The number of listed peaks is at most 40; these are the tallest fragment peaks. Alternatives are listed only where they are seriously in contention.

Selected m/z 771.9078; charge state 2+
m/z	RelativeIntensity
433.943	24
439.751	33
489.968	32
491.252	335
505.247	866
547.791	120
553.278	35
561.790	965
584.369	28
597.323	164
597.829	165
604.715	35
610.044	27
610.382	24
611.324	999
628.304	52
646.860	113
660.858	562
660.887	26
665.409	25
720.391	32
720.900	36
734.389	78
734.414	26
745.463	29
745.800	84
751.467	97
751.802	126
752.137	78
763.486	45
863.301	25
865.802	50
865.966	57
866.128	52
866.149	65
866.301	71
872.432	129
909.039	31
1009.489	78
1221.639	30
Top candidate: (+42.01)-ATEQRPFHLVVFG
Match confidence: 99%
Theoretical neutral mass: 1541.7991 Da
Precursor error: +1.3 ppm
Share of listed intensity explained: 65%
Backbone bonds with an ion: 7 of 12
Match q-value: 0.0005
Measured neutral mass: 1541.801 Da
Marked peaks:
  505.25 b8 2+
  553.28 b9-NH3 2+
  561.79 b9 2+
  611.32 b10 2+
  628.30 b5
  660.86 b11 2+
  734.39 b12 2+
  872.43 b7
  1009.49 b8
  1221.64 b10

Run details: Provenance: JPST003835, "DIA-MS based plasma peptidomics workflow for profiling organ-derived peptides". The sample was sourced from Mus musculus. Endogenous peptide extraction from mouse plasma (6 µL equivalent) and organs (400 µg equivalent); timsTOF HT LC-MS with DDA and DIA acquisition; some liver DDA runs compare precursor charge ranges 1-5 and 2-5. Take into account that no protease digestion was applied to these peptides. Spectrometer: timsTOF HT.